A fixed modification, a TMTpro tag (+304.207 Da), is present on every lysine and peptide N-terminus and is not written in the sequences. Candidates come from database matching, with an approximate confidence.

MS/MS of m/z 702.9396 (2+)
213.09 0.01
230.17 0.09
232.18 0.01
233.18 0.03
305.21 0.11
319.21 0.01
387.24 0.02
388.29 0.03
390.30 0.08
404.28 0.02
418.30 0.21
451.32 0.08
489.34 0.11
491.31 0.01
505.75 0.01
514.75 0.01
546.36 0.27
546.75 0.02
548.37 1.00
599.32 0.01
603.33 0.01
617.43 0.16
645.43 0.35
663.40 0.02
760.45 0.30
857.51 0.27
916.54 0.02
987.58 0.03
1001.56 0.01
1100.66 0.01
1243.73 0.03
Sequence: LAGVPDPK
Estimated confidence: 99%
Alternative assignments: n/a
Molecular formula: C52[13C]14H111N11[15N]4O17
Calculated mass: 1403.8633 Da
Precursor mass error: +0.9 ppm
Explained intensity: 90%
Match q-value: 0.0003
Protein: Glycerol-3-phosphate phosphatase (Pgp, Q8CHP8)
Protein positions: 113-120
Fragment assignments: [(451.32, "y1"), (548.37, "y2"), (663.40, "y3"), (760.45, "y4"), (916.54, "y6"), (987.58, "y7"), (418.30, "b1"), (489.34, "b2"), (546.36, "b3"), (645.43, "b4"), (857.51, "b6"), (390.30, "a1"), (617.43, "a4"), (213.09, "int. PD"), (305.21, "whole tag")]

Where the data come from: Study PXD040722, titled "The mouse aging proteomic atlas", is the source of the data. Sample from Mus musculus. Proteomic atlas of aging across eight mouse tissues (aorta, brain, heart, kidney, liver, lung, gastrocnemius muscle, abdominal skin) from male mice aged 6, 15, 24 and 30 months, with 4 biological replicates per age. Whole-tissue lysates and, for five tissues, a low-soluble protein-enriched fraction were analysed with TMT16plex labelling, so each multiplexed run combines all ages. Sample conditions: strain: C57BL/6J; genotype: wild type; mixed in run: ages 6, 15, 24 and 30 months. Digested with trypsin. The data come from Orbitrap Fusion Lumos.